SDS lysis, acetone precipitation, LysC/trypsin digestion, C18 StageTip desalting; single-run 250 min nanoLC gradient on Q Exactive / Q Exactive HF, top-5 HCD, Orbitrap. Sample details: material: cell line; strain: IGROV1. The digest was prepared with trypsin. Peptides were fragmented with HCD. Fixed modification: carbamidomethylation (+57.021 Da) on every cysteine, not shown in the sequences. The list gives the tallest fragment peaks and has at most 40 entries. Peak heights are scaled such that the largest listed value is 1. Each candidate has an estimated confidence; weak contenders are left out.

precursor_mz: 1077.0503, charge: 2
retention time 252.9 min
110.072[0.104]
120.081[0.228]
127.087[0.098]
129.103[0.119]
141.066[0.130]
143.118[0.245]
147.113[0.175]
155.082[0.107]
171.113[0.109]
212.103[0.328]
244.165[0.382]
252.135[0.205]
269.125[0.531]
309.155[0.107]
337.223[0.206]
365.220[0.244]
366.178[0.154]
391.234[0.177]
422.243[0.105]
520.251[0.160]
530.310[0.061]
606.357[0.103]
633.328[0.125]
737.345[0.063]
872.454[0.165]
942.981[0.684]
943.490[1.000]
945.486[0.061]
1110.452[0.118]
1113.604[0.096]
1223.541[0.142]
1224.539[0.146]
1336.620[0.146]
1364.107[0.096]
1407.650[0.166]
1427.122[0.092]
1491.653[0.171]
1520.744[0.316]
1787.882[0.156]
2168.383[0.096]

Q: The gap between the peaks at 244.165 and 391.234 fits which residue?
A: Measured gap 147.069 versus residue mass 147.068: a match to phenylalanine (F).

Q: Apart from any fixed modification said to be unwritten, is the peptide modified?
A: Yes, as follows: carbamylation on the N-terminus.

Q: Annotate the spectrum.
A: 147.113 [y1+], 244.165 [y2+], 391.234 [y3+], 737.345 [y5+], 1110.452 [y8+], 1223.541 [y9+], 1336.620 [y10+], 1407.650 [y11+], 1520.744 [y12+], 1787.882 [y15+], 942.981 [y16++], 141.066 [b1+], 212.103 [b2+], 269.125 [b3+], 366.178 [b4+], 520.251 [b6+], 633.328 [b7+], 129.103 [y1-H2O+], 127.087 [internal GP-CO], 143.118 [internal GI-CO], 155.082 [internal GP], 171.113 [internal GI], 252.135 [internal GPP], 309.155 [internal GPPG], 365.220 [internal PPGI], 120.081 [immonium F], 943.490 [y16++ M+1], 1224.539 [y9+ M+1]

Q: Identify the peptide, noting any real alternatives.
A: (+43.01)-PAGPPGILALLDEECWFPK
Match confidence: 99%
Other possibilities: nothing close

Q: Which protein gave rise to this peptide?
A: Myosin-9 (MYH9, P35579), residues 518 to 536.

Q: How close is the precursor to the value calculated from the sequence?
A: By calculation the m/z is 1077.0404, which means an error of +9.2 ppm.

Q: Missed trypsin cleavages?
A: No missed cleavages.

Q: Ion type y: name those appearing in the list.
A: y1, y2, y3, y5, y8, y9, y10, y11, y12, y15 and y16.